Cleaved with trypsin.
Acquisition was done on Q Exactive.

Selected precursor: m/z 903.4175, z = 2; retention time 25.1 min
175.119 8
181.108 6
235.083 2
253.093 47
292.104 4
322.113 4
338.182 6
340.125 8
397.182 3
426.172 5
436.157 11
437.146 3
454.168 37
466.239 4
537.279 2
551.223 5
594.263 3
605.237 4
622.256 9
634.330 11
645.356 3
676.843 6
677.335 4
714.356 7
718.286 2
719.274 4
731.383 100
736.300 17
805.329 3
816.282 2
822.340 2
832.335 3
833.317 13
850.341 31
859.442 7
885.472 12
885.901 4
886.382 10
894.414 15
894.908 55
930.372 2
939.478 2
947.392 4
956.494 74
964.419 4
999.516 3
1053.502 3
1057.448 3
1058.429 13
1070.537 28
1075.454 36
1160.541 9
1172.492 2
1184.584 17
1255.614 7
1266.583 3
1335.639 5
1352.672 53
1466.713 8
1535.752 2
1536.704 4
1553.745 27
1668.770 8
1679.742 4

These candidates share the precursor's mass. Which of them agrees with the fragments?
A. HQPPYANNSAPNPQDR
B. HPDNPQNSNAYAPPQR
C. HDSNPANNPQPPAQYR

C, HDSNPANNPQPPAQYR. How many b and y ions does each candidate match? 2 for A, 4 for B and 25 for C.

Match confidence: 99%
Peak assignments:
y1	175.12
y2	338.18
y3	466.24
y4	537.28
y5	634.33
y6	731.38
y7	859.44
y8	956.49
y9	1070.54
y10	1184.58
y11	1255.61
y12	1352.67
y12++	676.84
y13	1466.71
y14	1553.75
y15	1668.77
b2	253.09
b3	340.13
b4	454.17
b5	551.22
b6	622.26
b7	736.30
b8	850.34
b9	947.39
b10	1075.45
y6-NH3	714.36
y9-NH3	1053.50
y12-NH3	1335.64
y14-NH3	1536.70
b2-H2O	235.08
b3-H2O	322.11
b4-H2O	436.16
b6-NH3	605.24
b7-H2O	718.29
b7-NH3	719.27
b8-H2O	832.34
b8-NH3	833.32
b9-NH3	930.37
b10-H2O	1057.45
b10-NH3	1058.43
a4	426.17
a6	594.26
prec-H2O++	894.41
prec-NH3++	894.91
int NPAN	397.18